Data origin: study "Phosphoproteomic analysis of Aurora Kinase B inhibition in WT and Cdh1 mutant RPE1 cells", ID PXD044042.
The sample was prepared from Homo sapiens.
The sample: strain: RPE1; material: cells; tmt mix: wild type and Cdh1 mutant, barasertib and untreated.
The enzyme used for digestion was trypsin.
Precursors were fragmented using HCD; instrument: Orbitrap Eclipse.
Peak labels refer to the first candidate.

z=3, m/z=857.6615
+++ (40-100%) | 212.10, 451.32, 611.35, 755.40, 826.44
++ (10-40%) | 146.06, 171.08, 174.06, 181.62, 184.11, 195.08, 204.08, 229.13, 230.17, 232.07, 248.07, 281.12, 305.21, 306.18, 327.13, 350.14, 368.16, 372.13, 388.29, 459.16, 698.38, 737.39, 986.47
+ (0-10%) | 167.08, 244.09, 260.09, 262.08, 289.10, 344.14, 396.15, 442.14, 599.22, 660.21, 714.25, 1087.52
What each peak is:
| m/z | ion |
|---|---|
| 451.32 | y1 +K[TMTpro] |
| 611.35 | y2 +C[Carbamidomethyl] |
| 306.18 | y2^2 |
| 698.38 | y3 +S |
| 755.40 | y4 +G |
| 826.44 | y5 +A |
| 986.47 | y6 +C[Carbamidomethyl] |
| 1087.52 | y7 +T |
| 737.39 | y4-H2O |
| 184.11 | int PN-CO |
| 204.08 | int C[Carbamidomethyl]A-CO |
| 212.10 | int PN |
| 232.07 | int C[Carbamidomethyl]A |
| 244.09 | int AGD |
| 248.07 | int C[Carbamidomethyl]S |
| 260.09 | int GDS |
| 262.08 | int C[Carbamidomethyl]T |
| 289.10 | int C[Carbamidomethyl]AG |
| 327.13 | int DPN |
| 372.13 | int PNC[Carbamidomethyl] |
| 459.16 | int PNC[Carbamidomethyl]S |
| 305.21 | tag ion |
Best hit: [Acetyl]-M[Oxidation]DPNC[Carbamidomethyl]SC[Carbamidomethyl]AAGDSC[Carbamidomethyl]TC[Carbamidomethyl]AGSC[Carbamidomethyl]K[TMTpro]
Certainty: 90%
Close rivals: -
From protein: Metallothionein-2 (MT2A, P02795); Measured neutral mass: 2569.963 Da